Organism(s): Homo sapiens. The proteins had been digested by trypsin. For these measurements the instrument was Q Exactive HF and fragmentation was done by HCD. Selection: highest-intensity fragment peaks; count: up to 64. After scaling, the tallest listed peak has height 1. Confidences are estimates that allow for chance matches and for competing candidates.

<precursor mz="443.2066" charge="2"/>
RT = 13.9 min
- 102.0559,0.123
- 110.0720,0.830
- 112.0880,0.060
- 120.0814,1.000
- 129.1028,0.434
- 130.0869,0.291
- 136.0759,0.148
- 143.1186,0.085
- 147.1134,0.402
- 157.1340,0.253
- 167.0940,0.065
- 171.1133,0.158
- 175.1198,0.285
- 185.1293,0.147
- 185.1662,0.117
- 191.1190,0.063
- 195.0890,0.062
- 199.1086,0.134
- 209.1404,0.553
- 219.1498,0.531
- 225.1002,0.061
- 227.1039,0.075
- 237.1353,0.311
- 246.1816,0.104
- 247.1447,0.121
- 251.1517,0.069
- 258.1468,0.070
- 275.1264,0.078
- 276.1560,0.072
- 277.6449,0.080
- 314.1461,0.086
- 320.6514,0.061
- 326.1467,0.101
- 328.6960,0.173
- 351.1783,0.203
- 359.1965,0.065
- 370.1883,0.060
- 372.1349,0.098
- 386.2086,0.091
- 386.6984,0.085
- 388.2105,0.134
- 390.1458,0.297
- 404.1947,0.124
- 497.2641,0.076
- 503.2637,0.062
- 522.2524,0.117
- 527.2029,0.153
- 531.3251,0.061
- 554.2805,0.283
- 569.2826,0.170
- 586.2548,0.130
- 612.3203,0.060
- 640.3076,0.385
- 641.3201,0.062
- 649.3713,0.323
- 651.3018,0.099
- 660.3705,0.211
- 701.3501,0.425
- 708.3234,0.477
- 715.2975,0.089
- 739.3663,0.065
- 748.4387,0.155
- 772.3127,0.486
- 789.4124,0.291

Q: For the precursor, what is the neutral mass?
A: 884.399 Da = 2 × (m/z − 1.00728).

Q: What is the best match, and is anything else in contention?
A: {"LGEYM(ox)EK": 0.99}

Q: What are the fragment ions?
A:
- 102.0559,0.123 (imm. E)
- 110.0720,0.830 (?)
- 112.0880,0.060 (?)
- 120.0814,1.000 (?)
- 129.1028,0.434 (y_1-H2O)
- 130.0869,0.291 (y_1-NH3)
- 136.0759,0.148 (imm. Y)
- 143.1186,0.085 (a_2)
- 147.1134,0.402 (y_1)
- 157.1340,0.253 (?)
- 167.0940,0.065 (?)
- 171.1133,0.158 (b_2)
- 175.1198,0.285 (?)
- 185.1293,0.147 (?)
- 185.1662,0.117 (?)
- 191.1190,0.063 (?)
- 195.0890,0.062 (?)
- 199.1086,0.134 (?)
- 209.1404,0.553 (?)
- 219.1498,0.531 (?)
- 225.1002,0.061 (?)
- 227.1039,0.075 (?)
- 237.1353,0.311 (?)
- 246.1816,0.104 (?)
- 247.1447,0.121 (?)
- 251.1517,0.069 (?)
- 258.1468,0.070 (y_2-H2O)
- 275.1264,0.078 (?)
- 276.1560,0.072 (y_2)
- 277.6449,0.080 (?)
- 314.1461,0.086 (?)
- 320.6514,0.061 (?)
- 326.1467,0.101 (?)
- 328.6960,0.173 (?)
- 351.1783,0.203 (?)
- 359.1965,0.065 (?)
- 370.1883,0.060 (?)
- 372.1349,0.098 (?)
- 386.2086,0.091 (?)
- 386.6984,0.085 (?)
- 388.2105,0.134 (?)
- 390.1458,0.297 (?)
- 404.1947,0.124 (?)
- 497.2641,0.076 (?)
- 503.2637,0.062 (?)
- 522.2524,0.117 (?)
- 527.2029,0.153 (?)
- 531.3251,0.061 (?)
- 554.2805,0.283 (?)
- 569.2826,0.170 (?)
- 586.2548,0.130 (y_4)
- 612.3203,0.060 (?)
- 640.3076,0.385 (?)
- 641.3201,0.062 (?)
- 649.3713,0.323 (?)
- 651.3018,0.099 (y_5-CH4SO)
- 660.3705,0.211 (?)
- 701.3501,0.425 (?)
- 708.3234,0.477 (y_6-CH4SO)
- 715.2975,0.089 (y_5)
- 739.3663,0.065 (?)
- 748.4387,0.155 (?)
- 772.3127,0.486 (y_6)
- 789.4124,0.291 (?)

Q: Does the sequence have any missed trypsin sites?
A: The peptide contains none.

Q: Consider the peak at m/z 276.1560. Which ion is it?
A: m/z 276.1560 represents y_2, namely the last 2 residues (EK), charge 1+.

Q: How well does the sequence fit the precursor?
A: A theoretical m/z of 443.2048 puts the error at +4.1 ppm.

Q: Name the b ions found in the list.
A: b2.